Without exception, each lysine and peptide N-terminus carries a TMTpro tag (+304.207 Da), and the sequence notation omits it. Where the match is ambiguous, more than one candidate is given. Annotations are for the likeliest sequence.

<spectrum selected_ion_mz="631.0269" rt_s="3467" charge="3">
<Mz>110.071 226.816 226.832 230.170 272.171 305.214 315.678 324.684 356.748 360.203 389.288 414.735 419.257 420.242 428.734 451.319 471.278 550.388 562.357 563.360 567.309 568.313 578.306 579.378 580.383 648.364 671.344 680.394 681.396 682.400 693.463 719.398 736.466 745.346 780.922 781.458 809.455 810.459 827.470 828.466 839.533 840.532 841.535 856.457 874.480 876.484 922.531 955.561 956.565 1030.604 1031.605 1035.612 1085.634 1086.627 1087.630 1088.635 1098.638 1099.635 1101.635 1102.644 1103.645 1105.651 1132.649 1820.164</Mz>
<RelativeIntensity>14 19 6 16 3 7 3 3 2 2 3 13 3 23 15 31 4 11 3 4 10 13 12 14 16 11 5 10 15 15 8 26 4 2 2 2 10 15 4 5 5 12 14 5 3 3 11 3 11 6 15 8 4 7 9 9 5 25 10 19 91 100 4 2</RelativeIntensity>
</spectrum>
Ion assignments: 451.32 = y1+ | 550.39 = y2+ | 736.47 = y3+ | 922.53 = y5+ | 1035.61 = y6+ | 419.26 = b1+ | 648.36 = b3+ | 719.40 = b4+ | 856.46 = b5+ | 428.73 = b5++ | 578.31 = b8++ | 671.34 = b9++ | 828.47 = a5+ | 110.07 = imm. H | 305.21 = cleaved tag
Putative peptide: NTQAHLGEWVK
How sure: almost certain
Modified residues: only the fixed ones | Molecular formula: C73[13C]14H137N19[15N]4O23 | Theoretical neutral mass: 1890.0609 Da | Precursor error: -1.1 ppm | Explained intensity: 22% | Bonds covered: 8 of 10 | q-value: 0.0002 | Neutral mass: 1890.059 Da | Order not shown by the fragments: T2-Q3, G7-E8

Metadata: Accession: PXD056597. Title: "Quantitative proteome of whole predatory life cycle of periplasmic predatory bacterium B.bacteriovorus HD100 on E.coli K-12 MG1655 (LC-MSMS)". The sample was prepared from Bdellovibrio bacteriovorus HD100. Sample conditions: strain: HD100 and K-12 MG1655; material: cell pellet; genotype: wild type; medium: Ca/HEPES buffer. Enzyme used for proteolysis: trypsin. Spectra were acquired on Orbitrap Fusion Lumos.